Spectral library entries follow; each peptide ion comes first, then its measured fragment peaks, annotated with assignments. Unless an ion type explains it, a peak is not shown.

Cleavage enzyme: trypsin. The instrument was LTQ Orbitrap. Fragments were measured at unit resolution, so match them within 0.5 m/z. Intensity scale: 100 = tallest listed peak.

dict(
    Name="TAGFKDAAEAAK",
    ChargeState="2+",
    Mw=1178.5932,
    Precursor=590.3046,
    mzs=[229.90,289.04,348.98,377.05,402.44,475.90,481.77,504.41,539.96,560.24,561.24,581.39,602.09,620.31,675.23,676.23,762.36,763.43,803.28,804.34,873.20,891.21,892.09,950.43,962.31,963.30,1007.39,1008.34,1033.31,1034.35],
    intensities=[4,15,9,7,10,13,8,100,20,24,7,39,5,12,41,11,8,4,37,15,3,18,7,4,11,5,14,7,26,11],
    annotation=["b3","y3","a4","b4","y8²⁺","y9²⁺","b10²⁺","y10²⁺","y11²⁺","y6","y6 13C","parent-H2O²⁺","b6-H2O","b6","y7","y7 13C","b8","b8 13C","y8","y8 13C","b9-H2O","b9","b9 13C","y9","b10","b10 13C","y10","y10 13C","b11","b11 13C"]
)
Reliability: confident

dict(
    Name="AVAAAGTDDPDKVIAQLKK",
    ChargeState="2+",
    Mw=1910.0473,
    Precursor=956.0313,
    mzs=[313.03,384.16,524.04,587.29,639.13,657.13,662.80,698.19,700.33,754.04,762.27,764.54,772.15,773.21,800.20,819.00,835.28,870.79,927.46,928.49,947.13,984.09,1112.26,1139.47,1140.48,1211.30,1212.48,1236.41,1254.42,1255.52,1324.36,1325.28,1395.24,1396.20,1523.38,1527.42,1636.46,1637.43],
    intensities=[7,6,8,8,6,10,8,8,7,12,10,12,30,9,11,24,6,11,17,11,100,11,5,75,45,18,9,5,33,14,21,14,10,6,12,10,11,10],
    annotation=["b4","b5","b7-H2O","y5","b8-H2O","b8","b14²⁺","b15²⁺","y6","b9-H2O","b16²⁺","y14²⁺","b9","b9 13C","y15²⁺","b17²⁺","y16²⁺","y17²⁺","y8","y8 13C","parent-H2O²⁺","b11","b12","y10","y10 13C","b13","b13 13C","y11-H2O","y11","y11 13C","b14","b14 13C","b15","b15 13C","b16","y14","b17","b17 13C"]
)
Reliability: confident

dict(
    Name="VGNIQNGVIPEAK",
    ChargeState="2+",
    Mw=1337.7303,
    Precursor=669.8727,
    mzs=[218.23,271.16,356.12,384.08,444.27,445.34,495.28,557.23,558.34,609.41,626.30,627.39,638.45,656.46,660.67,713.36,765.50,766.48,782.52,827.51,828.51,877.71,878.49,879.49,895.42,896.36,955.49,956.47,1192.56,1193.66],
    intensities=[7,2,4,5,100,22,4,19,6,3,6,2,4,3,9,7,11,4,4,9,5,10,50,17,56,31,14,7,3,2],
    annotation=["y2","b3","a4","b4","y4","y4 13C","b5-NH3","y5","y5 13C","b6-NH3","b6","b6 13C","y6-H2O","y6","parent-H2O²⁺","y7","b8-NH3","b8-NH3 13C","b8","y8","y8 13C","b9-H2O","b9-NH3","b9-NH3 13C","b9","b9 13C","y9","y9 13C","b12","b12 13C"]
)
Reliability: confident

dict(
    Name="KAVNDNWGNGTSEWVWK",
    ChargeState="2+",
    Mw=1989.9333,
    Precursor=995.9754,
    mzs=[333.07,432.21,528.22,529.33,618.27,619.31,625.11,642.28,828.19,829.14,834.18,846.66,885.28,896.28,922.87,931.91,982.20,987.13,1106.30,1107.44,1163.46,1164.47,1349.31,1350.36,1356.41,1373.33,1374.31,1463.32,1464.37,1559.29,1560.30,1578.24,1579.41,1641.45,1642.38,1658.35,1659.34,1692.40,1693.49],
    intensities=[23,9,32,10,22,8,7,8,17,7,9,8,7,11,9,12,6,100,9,7,35,23,11,11,7,28,14,52,45,15,13,8,7,14,13,48,43,13,16],
    annotation=["y2","y3","b5","b5 13C","y4","y4 13C","b6-NH3","b6","b7","b7 13C","y6","y14²⁺","b8","y15²⁺","b16²⁺ or y16-H2O²⁺","y16²⁺","b9-NH3","parent-H2O²⁺","y9","y9 13C","y10","y10 13C","y11","y11 13C","b13-NH3","b13","b13 13C","y12","y12 13C","b14","b14 13C","y13","y13 13C","b15-NH3","b15-NH3 13C","b15","b15 13C","y14","y14 13C"]
)
Reliability: confident

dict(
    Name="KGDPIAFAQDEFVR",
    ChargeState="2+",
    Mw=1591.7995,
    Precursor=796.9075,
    mzs=[283.12,301.05,421.24,511.10,532.26,550.28,551.30,582.18,646.90,665.25,729.21,775.25,864.31,865.37,1011.39,1012.30,1043.28,1044.28,1082.35,1083.36,1172.38,1195.50,1292.44,1293.48,1418.36,1419.45],
    intensities=[4,30,8,7,4,46,15,9,16,10,10,9,24,12,26,15,40,15,21,18,9,4,100,52,8,5],
    annotation=["b3-H2O","b3","y3","b5","y4-H2O","y4","y4 13C","b6","y11²⁺","y5","b7","y6-H2O","y7","y7 13C","y8","y8 13C","b10","b10 13C","y9","y9 13C","b11","y10","y11","y11 13C","b13","b13 13C"]
)
Reliability: confident

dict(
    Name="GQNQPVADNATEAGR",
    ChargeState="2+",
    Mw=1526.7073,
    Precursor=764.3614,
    mzs=[232.14,283.04,299.99,303.21,410.09,411.04,428.04,432.25,533.28,534.32,550.89,604.21,607.30,608.29,624.18,625.07,671.89,678.20,695.23,718.44,719.51,755.12,793.16,810.19,833.32,834.28,904.23,905.28,995.27,1003.34,1004.38,1079.25,1100.39,1101.36,1207.38,1225.24,1226.23,1279.36],
    intensities=[3,2,2,10,3,8,16,8,8,2,3,5,5,2,9,3,16,2,9,11,4,11,2,6,20,7,22,12,2,4,2,3,100,53,3,8,5,2],
    annotation=["y2","b3-NH3","b3","y3","b4-H2O","b4-NH3","b4","y4","y5","y5 13C","y11²⁺","y6","b6-NH3","b6-NH3 13C","b6","b6 13C","y13²⁺","b7-NH3","b7","y7","y7 13C","parent-H2O²⁺","b8-NH3","b8","y8","y8 13C","y9","y9 13C","b10","y10","y10 13C","b11-NH3","y11","y11 13C","b12-H2O","b12","b12 13C","b13-NH3"]
)
Reliability: confident